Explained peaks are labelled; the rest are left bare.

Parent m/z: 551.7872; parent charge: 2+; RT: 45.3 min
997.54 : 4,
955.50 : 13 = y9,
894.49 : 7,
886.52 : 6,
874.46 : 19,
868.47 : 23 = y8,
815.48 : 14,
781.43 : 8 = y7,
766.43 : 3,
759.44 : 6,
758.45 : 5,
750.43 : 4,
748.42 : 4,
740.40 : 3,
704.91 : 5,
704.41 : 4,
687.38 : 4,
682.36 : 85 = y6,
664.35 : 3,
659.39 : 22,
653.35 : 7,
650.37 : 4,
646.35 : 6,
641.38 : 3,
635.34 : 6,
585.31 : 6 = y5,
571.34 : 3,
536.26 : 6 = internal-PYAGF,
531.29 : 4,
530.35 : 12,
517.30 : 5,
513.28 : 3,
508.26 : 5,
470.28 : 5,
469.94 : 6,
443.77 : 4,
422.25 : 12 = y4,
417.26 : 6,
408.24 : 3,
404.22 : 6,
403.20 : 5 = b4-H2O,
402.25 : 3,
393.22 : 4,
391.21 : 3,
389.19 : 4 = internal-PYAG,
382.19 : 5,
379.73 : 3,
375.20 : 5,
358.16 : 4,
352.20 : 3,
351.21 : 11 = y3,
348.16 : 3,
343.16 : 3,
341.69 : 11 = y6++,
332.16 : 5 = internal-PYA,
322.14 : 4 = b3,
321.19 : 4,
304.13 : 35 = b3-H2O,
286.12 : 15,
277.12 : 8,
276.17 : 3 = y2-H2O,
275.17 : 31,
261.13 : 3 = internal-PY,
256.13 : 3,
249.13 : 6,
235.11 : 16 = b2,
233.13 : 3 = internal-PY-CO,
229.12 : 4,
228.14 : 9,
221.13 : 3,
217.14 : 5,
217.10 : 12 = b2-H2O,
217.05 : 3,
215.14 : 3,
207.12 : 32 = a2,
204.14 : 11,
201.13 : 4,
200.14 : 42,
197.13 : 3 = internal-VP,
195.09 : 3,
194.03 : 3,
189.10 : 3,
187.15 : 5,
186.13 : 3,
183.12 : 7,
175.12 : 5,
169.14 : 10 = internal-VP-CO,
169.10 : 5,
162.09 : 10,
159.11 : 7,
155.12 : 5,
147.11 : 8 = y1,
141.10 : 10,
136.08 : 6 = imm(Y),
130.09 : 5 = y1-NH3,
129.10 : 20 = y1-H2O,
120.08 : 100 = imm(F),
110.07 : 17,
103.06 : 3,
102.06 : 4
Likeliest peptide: FSSVPYAGFK - 0.99
Share of listed intensity explained: 48% | Cleavages seen: 8 of 9 | Residues whose order the peaks leave open: G8-F9
Probably co-isolated: NIDLELEAGK [z=2] - y2 204.14; b2 228.14; y3 275.17; b3 343.16; y4 404.22; y5 517.30; y6 646.35; y7 759.44; y8 874.46

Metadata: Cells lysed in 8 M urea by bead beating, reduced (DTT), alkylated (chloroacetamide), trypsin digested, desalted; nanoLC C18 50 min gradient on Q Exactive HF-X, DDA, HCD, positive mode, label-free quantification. Sample details: material: bacterial cells; medium: meat simulation medium; time: exponential growth phase. The protease here was trypsin. Data were collected with HCD fragmentation on Q Exactive HF-X.